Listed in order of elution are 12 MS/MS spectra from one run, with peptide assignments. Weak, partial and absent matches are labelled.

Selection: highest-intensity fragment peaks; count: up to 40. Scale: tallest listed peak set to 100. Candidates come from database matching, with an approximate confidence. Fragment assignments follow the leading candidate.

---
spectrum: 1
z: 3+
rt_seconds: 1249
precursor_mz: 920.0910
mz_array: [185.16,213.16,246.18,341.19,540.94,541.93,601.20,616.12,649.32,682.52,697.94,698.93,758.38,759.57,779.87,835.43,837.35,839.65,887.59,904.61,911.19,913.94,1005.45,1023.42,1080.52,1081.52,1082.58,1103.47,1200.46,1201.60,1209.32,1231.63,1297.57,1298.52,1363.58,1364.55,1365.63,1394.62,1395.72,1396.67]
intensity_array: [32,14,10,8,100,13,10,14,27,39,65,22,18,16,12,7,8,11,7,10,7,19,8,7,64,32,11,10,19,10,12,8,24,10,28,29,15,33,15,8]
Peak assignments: 1103.47 (y9), 1200.46 (y10 +P), 1297.57 (y11 +P), 649.32 (y11(2+)), 1394.62 (y12 +P), 697.94 (y12(2+)), 1209.32 (y20(2+)), 213.16 (b2 +VI), 341.19 (b3 +Q), 1005.45 (b8), 1363.58 (b11 +KDD), 682.52 (b11(2+)), 779.87 (b13(2+) +PP), 1231.63 (b10-NH3), 185.16 (a2), 913.94 (p-H2O(3+)), 1201.60 (y10 iso1), 1298.52 (y11 iso1), 1364.55 (b11 iso1), 1395.72 (y12 iso1)
Best hit: VIQWCTHHKDDPPPPEDDENKEK via the M+1 peak, 0.90
Observed mass: 2757.251 Da (M+1 peak)

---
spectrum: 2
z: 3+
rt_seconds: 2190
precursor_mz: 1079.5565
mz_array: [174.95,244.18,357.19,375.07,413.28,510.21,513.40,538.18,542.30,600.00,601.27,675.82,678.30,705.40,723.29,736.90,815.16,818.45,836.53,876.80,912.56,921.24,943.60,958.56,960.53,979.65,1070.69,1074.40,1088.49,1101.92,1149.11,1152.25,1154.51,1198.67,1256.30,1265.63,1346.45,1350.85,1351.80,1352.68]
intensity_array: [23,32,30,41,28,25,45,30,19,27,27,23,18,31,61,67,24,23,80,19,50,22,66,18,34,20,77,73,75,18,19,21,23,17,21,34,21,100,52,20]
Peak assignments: 174.95 (y1 +R), 513.40 (y4 +PLQ), 912.56 (y8), 1350.85 (y13), 675.82 (y13(2+)), 1154.51 (b23-H2O(2+) or b23-NH3(2+)), 1351.80 (y13 iso1)
Best hit: RGTTESKEVLSQGQQQ(+0.98)GAPNAGVITNAPLQR, 0.15; RGTTESKEVLSQGQQQGAPNAGVITNAPLQR via the M+1 peak, 0.10; RGTTESKEVLSQ(+0.98)GQQQGAPNAGVITNAPLQR, 0.10
Observed mass: 3235.648 Da

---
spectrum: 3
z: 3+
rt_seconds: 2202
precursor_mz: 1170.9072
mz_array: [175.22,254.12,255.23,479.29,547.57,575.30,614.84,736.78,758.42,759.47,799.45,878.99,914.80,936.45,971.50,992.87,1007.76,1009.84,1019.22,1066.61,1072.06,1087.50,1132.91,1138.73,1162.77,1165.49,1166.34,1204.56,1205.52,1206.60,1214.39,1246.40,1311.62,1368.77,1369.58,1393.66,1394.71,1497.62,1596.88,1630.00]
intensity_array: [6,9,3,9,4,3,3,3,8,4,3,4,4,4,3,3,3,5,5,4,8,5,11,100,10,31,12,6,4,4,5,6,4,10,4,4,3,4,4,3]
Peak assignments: 175.22 (y1 +R), 758.42 (y7), 1311.62 (y12), 1368.77 (y13 +G), 1497.62 (y14 +E), 1596.88 (y15 +V), 1132.91 (y21(2+)), 254.12 (b2 +RP), 1019.22 (b9), 736.78 (b13(2+)), 1007.76 (b18(2+)), 1072.06 (b19(2+) +E), 479.29 (b4-H3PO4), 575.30 (b11-H3PO4(2+)), 1138.73 (p-H3PO4(3+)), 759.47 (y7 iso1), 1369.58 (y13 iso1)
Best hit: RPRS(+79.97)PGSNSKVPEIEVTVEGPNNNNPQTSAVR, 0.65; RPRSPGSNS(+79.97)KVPEIEVTVEGPNNNNPQTSAVR, 0.10; RPRSPGS(+79.97)NSKVPEIEVTVEGPNNNNPQTSAVR, 0.10
Observed mass: 3509.700 Da

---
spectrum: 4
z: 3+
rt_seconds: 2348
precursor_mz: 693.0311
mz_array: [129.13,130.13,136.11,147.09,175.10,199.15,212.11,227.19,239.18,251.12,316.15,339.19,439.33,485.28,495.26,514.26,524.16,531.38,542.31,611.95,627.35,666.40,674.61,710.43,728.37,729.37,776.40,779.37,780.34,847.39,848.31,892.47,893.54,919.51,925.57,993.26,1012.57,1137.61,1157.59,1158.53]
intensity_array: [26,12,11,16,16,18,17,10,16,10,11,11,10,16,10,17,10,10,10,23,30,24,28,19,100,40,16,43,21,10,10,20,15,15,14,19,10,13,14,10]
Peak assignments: 147.09 (y1 +K), 779.37 (y8), 892.47 (y9 +L), 1137.61 (y12 +SGT), 514.26 (b4), 627.35 (b5 +L), 728.37 (b6 +T), 542.31 (b10(2+)), 710.43 (b6-H2O), 129.13 (a1 or y1-H2O), 780.34 (y8 iso1)
Best hit: RDLELTPNSGTLCGSLSGKK via the M+1 peak, 0.90
Observed mass: 2076.071 Da (M+1 peak)

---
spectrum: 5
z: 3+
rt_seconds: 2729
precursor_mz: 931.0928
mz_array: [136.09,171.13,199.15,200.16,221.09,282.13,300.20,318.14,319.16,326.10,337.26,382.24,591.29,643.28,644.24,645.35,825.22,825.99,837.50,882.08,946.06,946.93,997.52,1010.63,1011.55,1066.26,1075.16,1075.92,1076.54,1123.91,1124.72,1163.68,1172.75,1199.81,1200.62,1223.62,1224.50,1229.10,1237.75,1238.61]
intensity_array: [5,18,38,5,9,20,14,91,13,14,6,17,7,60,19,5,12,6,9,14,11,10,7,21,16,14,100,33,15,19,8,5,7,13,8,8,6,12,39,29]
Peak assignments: 221.09 (y2 +TT), 318.14 (y3 +P), 643.28 (y6 +PPM), 382.24 (b4), 837.50 (b9), 997.52 (b11 +GC), 825.22 (b18(2+)), 882.08 (b19(2+) +L), 946.06 (b20(2+) +Q), 1010.63 (b21(2+) +E), 1075.16 (b22(2+) +E), 1123.91 (b23(2+) +P), 1237.75 (b25(2+) +PM), 300.20 (y3-H2O), 644.24 (y6 iso1)
Best hit: KGPVPAATN[+0.9840]GCTGDANGHLQEEPPMPTT, 0.75; KGPVPAATNGCTGDAN[+0.9840]GHLQEEPPMPTT, 0.05
Observed mass: 2790.257 Da

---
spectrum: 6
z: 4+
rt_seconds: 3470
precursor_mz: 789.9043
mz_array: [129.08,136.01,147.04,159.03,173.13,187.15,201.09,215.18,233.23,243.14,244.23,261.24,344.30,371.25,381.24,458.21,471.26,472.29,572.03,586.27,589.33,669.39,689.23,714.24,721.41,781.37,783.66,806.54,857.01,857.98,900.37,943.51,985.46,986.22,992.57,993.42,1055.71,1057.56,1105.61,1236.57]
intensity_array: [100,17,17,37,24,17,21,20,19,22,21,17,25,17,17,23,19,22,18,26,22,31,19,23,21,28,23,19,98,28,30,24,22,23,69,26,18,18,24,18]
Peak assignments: 147.04 (y1 +K), 471.26 (y5), 943.51 (y9), 472.29 (y9(2+)), 1057.56 (y10 +N), 857.01 (y17(2+)), 714.24 (y20(3+) +LWK), 900.37 (y26(3+)), 201.09 (b2 +SL), 458.21 (b4 +KE), 589.33 (b5 +M), 129.08 (y1-H2O), 187.15 (y2-NH3), 669.39 (b6-NH3), 173.13 (a2), 806.54 (y8 or b15(2+)), 159.03 (imm W)
Best hit: SLKEMPDTGGLWKPASSAEINHSFTPGLGK via the M+1 peak, 0.90
Bonds covered: 9 of 29
Observed mass: 3155.588 Da (M+1 peak)
Order not fixed by the main ion series: S1-L2, K3-E4, P6-G10, L11-K13, P14-I20, H22-T25, P26-G29

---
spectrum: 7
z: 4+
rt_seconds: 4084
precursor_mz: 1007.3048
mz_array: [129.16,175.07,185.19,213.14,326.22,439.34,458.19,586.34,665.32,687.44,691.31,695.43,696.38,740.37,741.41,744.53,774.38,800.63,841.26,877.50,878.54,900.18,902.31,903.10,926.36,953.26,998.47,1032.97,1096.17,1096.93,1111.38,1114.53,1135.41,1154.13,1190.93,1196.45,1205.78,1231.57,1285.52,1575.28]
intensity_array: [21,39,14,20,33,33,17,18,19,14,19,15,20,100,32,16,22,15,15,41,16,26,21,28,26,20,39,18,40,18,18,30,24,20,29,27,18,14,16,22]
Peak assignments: 175.07 (y1 +R), 458.19 (y4 +PAD), 586.34 (y5 +Q), 740.37 (y7 +PG), 877.50 (y8 +H), 900.18 (y17(2+)), 1032.97 (y19(2+) +EH), 1154.13 (y22(2+) +GGK), 841.26 (y24(3+) +IT), 213.14 (b2 +VL), 326.22 (b3 +L), 439.34 (b4 +L), 696.38 (b6 +KE), 1114.53 (b21(2+)), 903.10 (b26(3+)), 1575.28 (b30(2+)), 1096.17 (b31(3+) +H), 800.63 (b15-H2O(2+)), 1231.57 (b24-H2O(2+)), 185.19 (a2), 741.41 (y7 iso1), 878.54 (y8 iso1)
Best hit: VLLLKEDHEGLGISITGGKEHGVPILISEIHPGQPADR via the M+1 peak, 0.90
Bonds covered: 14 of 37
Observed mass: 4025.190 Da (M+1 peak)
Order not fixed by the main ion series: V1-L2, K5-E6, D7-S14, I15-T16, G17-K19, E20-H21, G22-L26, I27-I30, P32-G33, P35-D37

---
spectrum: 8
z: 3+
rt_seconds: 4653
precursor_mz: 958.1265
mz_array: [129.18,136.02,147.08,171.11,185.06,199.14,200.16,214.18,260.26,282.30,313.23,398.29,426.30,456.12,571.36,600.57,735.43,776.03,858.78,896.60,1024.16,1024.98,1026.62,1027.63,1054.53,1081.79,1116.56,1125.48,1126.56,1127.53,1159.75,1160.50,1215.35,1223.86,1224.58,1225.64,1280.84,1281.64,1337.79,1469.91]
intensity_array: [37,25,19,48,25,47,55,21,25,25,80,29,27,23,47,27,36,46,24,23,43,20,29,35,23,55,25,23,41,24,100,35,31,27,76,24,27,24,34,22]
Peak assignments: 147.08 (y1 +K), 260.26 (y2 +I), 600.57 (y5 +LQV), 1116.56 (y10), 858.78 (y16(2+)), 1024.16 (y19(2+) +S[-18.0106]NM[+15.9949]), 1081.79 (y20(2+) +D), 1159.75 (y22(2+) +GV), 1223.86 (y23(2+) +E), 1280.84 (y24(2+) +I), 1337.79 (y25(2+) +N), 199.14 (b2 +VV), 313.23 (b3 +N), 426.30 (b4 +I), 129.18 (y1-H2O), 171.11 (a2), 398.29 (a4)
Best hit: VVNIEGVDS[-18.0106]NM[+15.9949]CCGTHVSNLSDLQVIK, 0.25; VVNIEGVDSNM[+15.9949]CCGT[-18.0106]HVSNLSDLQVIK, 0.05; VVNIEGVD[-18.0106]SNM[+15.9949]CCGTHVSNLSDLQVIK, 0.05
Observed mass: 2871.358 Da

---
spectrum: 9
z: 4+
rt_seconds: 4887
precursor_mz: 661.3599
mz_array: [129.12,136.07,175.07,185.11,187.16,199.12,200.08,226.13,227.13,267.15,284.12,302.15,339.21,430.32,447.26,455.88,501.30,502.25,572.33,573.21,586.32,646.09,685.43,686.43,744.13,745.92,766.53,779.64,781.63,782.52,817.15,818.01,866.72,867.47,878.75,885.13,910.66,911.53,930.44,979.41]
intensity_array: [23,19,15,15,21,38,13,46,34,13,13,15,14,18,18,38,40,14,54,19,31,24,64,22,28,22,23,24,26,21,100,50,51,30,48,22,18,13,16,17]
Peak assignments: 175.07 (y1 +R), 430.32 (y4 +ALA), 501.30 (y5 +A), 572.33 (y6 +A), 685.43 (y7 +L), 910.66 (y9 +PQ), 455.88 (y9(2+)), 267.15 (b2 +HE), 586.32 (b5 +VGY), 745.92 (b13(2+)), 781.63 (b14(2+) +A), 817.15 (b15(2+) +A), 866.72 (b16(2+) +V), 885.13 (y17-H2O(2+)), 979.41 (y19(2+) or b18(2+)), 136.07 (imm Y), 502.25 (y5 iso1), 573.21 (y6 iso1), 686.43 (y7 iso1), 911.53 (y9 iso1)
Best hit: HEVGYVLGQLQHEAAVPQLAAALAR via the M+1 peak, 0.85
Bonds covered: 11 of 24
Observed mass: 2641.410 Da (M+1 peak)
Order not fixed by the main ion series: H1-E2, V3-Y5, V6-E13, P17-Q18, A22-A24

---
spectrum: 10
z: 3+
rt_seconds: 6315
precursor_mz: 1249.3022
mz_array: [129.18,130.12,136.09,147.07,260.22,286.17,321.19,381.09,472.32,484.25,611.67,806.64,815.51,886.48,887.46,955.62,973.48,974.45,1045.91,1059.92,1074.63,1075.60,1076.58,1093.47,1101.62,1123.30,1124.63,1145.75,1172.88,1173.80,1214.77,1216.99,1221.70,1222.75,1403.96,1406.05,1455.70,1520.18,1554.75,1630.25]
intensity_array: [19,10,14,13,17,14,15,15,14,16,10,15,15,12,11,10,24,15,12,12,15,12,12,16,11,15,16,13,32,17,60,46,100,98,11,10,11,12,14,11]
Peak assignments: 147.07 (y1 +K), 260.22 (y2 +I), 472.32 (y4 +VL), 1124.63 (y10), 1221.70 (y11 +P), 286.17 (b3 +EVG), 321.19 (b6(2+) +LLK), 886.48 (b8 +DM), 973.48 (b9 +S), 815.51 (b15(2+)), 1123.30 (b21(2+)), 1172.88 (b22(2+) +V), 1074.63 (y20-H3PO4(2+)), 484.25 (a5), 1216.99 (p-H3PO4(3+)), 974.45 (b9 iso1)
Best hit: EVGLLKDMSPLSETEMALGKDVT(+79.97)PPPETEVVLIK, 0.80
Observed mass: 3744.885 Da

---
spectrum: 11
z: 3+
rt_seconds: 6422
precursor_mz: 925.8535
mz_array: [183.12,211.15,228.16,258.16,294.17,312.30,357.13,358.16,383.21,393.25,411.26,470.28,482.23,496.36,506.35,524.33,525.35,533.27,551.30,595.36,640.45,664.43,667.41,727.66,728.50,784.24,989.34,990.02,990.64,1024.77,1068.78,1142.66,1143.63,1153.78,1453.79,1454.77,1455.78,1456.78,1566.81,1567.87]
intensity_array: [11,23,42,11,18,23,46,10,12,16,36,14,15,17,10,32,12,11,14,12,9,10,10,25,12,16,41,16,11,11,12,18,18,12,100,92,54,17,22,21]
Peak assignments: 1142.66 (y10), 1453.79 (y13 +PTI), 727.66 (y13(2+)), 1566.81 (y14 +L), 784.24 (y14(2+)), 989.34 (y18(2+)), 1024.77 (y19(2+) +A), 228.16 (b2 +VQ), 357.13 (b3 +E), 470.28 (b4 +L), 640.45 (b6 +GL), 383.21 (y3-H2O), 211.15 (b2-NH3), 990.64 (b10-H2O), 358.16 (b3 iso1), 1454.77 (y13 iso1), 1567.87 (y14 iso1)
Best hit: VQELGLSAPLTVLPTITCGHTIEILR via the M+1 peak, 0.30
Observed mass: 2774.539 Da (M+1 peak)

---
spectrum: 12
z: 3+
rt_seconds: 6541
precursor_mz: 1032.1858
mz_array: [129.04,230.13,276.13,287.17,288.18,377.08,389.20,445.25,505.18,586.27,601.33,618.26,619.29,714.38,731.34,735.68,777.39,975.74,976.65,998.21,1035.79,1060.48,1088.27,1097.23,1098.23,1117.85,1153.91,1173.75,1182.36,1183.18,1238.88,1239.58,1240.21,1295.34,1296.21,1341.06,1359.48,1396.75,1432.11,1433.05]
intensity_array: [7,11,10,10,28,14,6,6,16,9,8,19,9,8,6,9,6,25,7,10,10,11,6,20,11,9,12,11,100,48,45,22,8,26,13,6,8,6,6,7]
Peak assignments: 288.18 (y2 +LR), 1060.48 (y9), 975.74 (y17(2+)), 1097.23 (y19(2+) +QD), 1182.36 (y21(2+) +GI), 1238.88 (y22(2+) +I), 1295.34 (y23(2+) +L), 1359.48 (y24(2+) +Q), 1433.05 (y25(2+) +F), 230.13 (b2 +ND), 377.08 (b3 +F), 505.18 (b4 +Q), 618.26 (b5 +L), 731.34 (b6 +I), 714.38 (b6-NH3), 601.33 (b5-NH3 or b11(2+)), 1153.91 (b21(2+) or y20(2+)), 619.29 (b5 iso1)
Best hit: NDFQLIGIQDGYLSLLQDSGEVREDLR via the M+1 peak, 0.70; NDFQLIGIQDGYLSLLQ(+0.98)DSGEVREDLR, 0.10; NDFQLIGIQ(+0.98)DGYLSLLQDSGEVREDLR, 0.05
Observed mass: 3093.536 Da (M+1 peak)

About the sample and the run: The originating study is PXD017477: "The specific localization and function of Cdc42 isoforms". Organism: Homo sapiens. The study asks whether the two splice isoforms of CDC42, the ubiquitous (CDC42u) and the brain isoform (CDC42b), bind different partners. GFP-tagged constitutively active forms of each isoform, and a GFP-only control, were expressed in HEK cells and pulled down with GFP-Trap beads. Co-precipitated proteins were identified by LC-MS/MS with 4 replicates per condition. Sample details: strain: HEK; material: cell lysate; extract: GFP-Trap immunoprecipitation, on-bead trypsin/LysC digest; time: 2 days after transfection. The proteins underwent trypsin digestion. Instrument: Orbitrap Fusion, HCD. Fragment m/z values are accurate only to about 0.5.